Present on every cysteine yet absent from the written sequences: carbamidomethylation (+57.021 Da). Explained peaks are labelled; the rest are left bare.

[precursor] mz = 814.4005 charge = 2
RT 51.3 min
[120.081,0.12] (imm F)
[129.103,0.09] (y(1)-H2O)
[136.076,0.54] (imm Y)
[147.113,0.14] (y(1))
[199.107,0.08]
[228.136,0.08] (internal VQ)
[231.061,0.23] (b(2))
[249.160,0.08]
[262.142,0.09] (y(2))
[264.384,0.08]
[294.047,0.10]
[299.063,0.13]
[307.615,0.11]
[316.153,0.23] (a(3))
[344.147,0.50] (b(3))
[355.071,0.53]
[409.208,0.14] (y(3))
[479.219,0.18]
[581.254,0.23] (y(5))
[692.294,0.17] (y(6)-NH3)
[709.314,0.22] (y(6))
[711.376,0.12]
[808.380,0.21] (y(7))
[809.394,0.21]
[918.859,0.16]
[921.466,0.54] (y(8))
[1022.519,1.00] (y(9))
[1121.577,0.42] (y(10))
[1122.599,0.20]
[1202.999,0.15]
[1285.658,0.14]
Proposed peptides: {"N[Deamidated]DIYVTLVQGDFDK": "confident"}
Error: +5.4 ppm | Share of listed intensity explained: 69% | Protein match: Dedicator of cytokinesis protein 1 (DOCK1, Q14185) | Residues: 426-439 | Organism: Homo sapiens

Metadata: organism=Homo sapiens. Digestion of the proteins employed trypsin. Fragmentation by HCD.